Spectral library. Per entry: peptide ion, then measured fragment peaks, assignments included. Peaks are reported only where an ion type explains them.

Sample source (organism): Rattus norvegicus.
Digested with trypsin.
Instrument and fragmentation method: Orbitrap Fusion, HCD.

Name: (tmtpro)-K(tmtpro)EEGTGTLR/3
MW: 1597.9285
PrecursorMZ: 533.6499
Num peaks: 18
158.09 20 y1-NH3
175.12 100 y1
271.18 12 y2-NH3
288.20 9 y2
305.21 14 cleaved tag
369.26 17 b1(2+)
433.78 17 b2(2+)
446.27 12 y4
498.30 12 b3(2+)
526.82 11 b4(2+)
527.65 7 precursor-H2O(3+)
577.34 10 b5(2+)
604.34 65 y6
605.85 29 b6(2+)
647.37 20 b7-H2O(2+)
656.37 26 b7(2+)
733.38 31 y7
862.43 21 y8
Probability correct: 99%

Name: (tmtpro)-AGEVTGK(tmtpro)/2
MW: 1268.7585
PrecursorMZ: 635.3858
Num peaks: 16
305.21 52 cleaved tag
348.26 9 a1
376.25 13 b1
433.27 5 b2
451.32 100 y1
508.34 15 y2
562.32 26 b3
609.39 14 y3
626.38 9 precursor-H2O(2+)
633.39 4 a4
661.38 13 b4
708.46 10 y4
762.43 7 b5
791.46 23 a6
819.45 48 b6
894.52 6 y6
Probability correct: 99%

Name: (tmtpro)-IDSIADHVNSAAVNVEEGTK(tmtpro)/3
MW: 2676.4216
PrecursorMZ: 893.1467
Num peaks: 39
214.12 7 internal VN
225.10 11 internal DH-CO
253.09 5 internal DH
305.21 23 cleaved tag
344.16 6 internal NSAA
390.30 6 a1
418.30 13 b1
451.32 53 y1
528.79 100 b7(2+)
533.33 25 b2
552.37 14 y2
578.32 43 b8(2+)
609.39 50 y3
620.36 21 b3
626.34 6 b9-H2O(2+)
635.34 48 b9(2+)
669.85 37 b10-H2O(2+)
678.86 23 b10(2+)
679.36 25 b10(2+) isotope
705.37 39 b11-H2O(2+)
705.87 39 b11-H2O(2+) isotope
714.38 17 b11(2+)
720.42 6 y4-H2O
733.44 16 b4
738.43 26 y4
740.89 6 b12-H2O(2+)
741.39 10 b12-NH3(2+)
749.89 46 b12(2+)
804.48 15 b5
849.46 8 y5-H2O
856.45 6 b14(2+)
856.95 9 b14(2+) isotope
867.47 31 y5
919.51 93 b6
966.54 11 y6
1056.56 12 b7
1080.59 19 y7
1179.65 8 y8
1250.69 6 y9
Probability correct: 99%

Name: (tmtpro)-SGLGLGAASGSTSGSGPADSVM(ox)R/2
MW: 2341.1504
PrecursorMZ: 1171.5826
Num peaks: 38
175.12 14 y1
258.16 4 y2-CH4SO
284.12 3 internal PAD
305.13 3 y2-NH3
305.21 21 cleaved tag
357.22 3 y3-CH4SO
364.25 5 a1
392.25 22 b1
444.26 61 y4-CH4SO
449.27 18 b2
508.25 22 y4
534.36 16 a3
559.28 3 y5-CH4SO
562.35 26 b3
619.37 31 b4
704.46 10 a5
727.37 5 y7-CH4SO
732.46 23 b5
784.39 9 y8-CH4SO
789.48 18 b6
832.52 4 a7
860.52 16 b7
871.43 5 y9-CH4SO
928.45 6 y10-CH4SO
931.55 11 b8
1015.48 4 y11-CH4SO
1018.59 6 b9
1116.53 4 y12-CH4SO
1139.58 100 precursor-CH4SO(2+)
1162.57 4 precursor-H2O(2+)
1203.56 3 y13-CH4SO
1260.58 7 y14-CH4SO
1347.61 9 y15-CH4SO
1418.65 8 y16-CH4SO
1489.69 3 y17-CH4SO
1546.71 13 y18-CH4SO
1716.81 5 y20-CH4SO
1834.91 4 b19
Probability correct: 99%